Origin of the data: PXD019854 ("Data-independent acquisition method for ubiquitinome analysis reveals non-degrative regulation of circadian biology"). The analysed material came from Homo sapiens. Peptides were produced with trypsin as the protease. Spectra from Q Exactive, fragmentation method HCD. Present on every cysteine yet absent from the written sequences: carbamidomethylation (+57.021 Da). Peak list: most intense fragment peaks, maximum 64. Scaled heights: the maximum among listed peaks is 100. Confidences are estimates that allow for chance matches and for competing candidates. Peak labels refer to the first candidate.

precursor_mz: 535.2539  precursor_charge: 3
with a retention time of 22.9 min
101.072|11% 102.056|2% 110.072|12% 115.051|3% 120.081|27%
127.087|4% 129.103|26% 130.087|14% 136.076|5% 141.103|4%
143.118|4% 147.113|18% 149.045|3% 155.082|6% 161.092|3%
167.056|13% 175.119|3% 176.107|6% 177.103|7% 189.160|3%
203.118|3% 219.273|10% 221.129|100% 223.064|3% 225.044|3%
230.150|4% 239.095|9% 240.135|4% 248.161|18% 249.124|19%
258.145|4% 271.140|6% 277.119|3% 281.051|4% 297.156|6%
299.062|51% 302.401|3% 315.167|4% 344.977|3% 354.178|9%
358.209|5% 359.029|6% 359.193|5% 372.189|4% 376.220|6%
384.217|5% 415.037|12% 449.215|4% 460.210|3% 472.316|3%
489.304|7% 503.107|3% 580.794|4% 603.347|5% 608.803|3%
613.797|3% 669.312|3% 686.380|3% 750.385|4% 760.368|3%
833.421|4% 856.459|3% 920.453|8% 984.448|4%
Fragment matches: y1 = 147.113, y2 = 248.161, y3 = 376.220, y4 = 489.304, y5 = 603.347, y6 = 750.385, y7²⁺ = 449.215, y8 = 984.448, y9²⁺ = 613.797, b2 = 249.124, y1-H2O = 129.103, y1-NH3 = 130.087, y2-H2O = 230.150, y3-H2O = 358.209, y3-NH3 = 359.193, y6-CH4SO = 686.380, y7-CH4SO = 833.421, y8-CH4SO = 920.453, y10-H2O²⁺ = 669.312, a2 = 221.129, internal FE = 277.119, internal EK(gg)-H2O = 354.178, internal EK(gg) = 372.189, immonium Q = 101.072, immonium E = 102.056, immonium F = 120.081
Likeliest peptide: TFEK(gg)SM(ox)M(ox)NLQTK
Chance of being right: 99%
Elemental formula: C66H110N18O24S2
Calculated mass: 1602.7382 Da
Mass error: +1.1 ppm
Bond coverage: 10 of 11
From protein: DNA topoisomerase 1 (TOP1, P11387)
Protein's organism: Homo sapiens
Residues whose order the peaks leave open: T1-F2